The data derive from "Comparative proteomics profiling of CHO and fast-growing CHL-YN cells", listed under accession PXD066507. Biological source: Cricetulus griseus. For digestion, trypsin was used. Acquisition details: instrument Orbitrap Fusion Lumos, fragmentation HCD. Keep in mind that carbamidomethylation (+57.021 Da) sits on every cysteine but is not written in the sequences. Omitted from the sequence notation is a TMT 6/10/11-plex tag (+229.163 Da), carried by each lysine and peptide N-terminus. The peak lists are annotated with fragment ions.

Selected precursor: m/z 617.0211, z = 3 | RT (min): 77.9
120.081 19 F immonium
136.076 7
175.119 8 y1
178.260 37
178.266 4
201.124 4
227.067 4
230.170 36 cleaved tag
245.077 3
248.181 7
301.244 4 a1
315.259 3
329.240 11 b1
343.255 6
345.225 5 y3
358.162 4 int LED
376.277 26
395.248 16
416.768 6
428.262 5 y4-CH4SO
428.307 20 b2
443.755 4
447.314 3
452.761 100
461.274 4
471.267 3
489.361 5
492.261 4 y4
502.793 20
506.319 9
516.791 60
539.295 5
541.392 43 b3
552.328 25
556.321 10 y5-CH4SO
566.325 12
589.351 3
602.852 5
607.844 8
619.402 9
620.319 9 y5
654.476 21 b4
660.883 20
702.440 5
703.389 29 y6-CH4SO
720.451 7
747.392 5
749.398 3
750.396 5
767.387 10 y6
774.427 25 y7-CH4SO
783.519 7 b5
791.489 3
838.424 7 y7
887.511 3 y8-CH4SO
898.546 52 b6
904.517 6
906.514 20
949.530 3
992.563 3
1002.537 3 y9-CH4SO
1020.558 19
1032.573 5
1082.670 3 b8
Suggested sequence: VVLLEDLAFQM(+15.99)GLR
Match confidence: 0.99
Modified residues: oxidation on M11; Molecular formula: C81[13C]4H142N19[15N]O23S; Error: +1.8 ppm; Order not shown by the fragments: G12-L13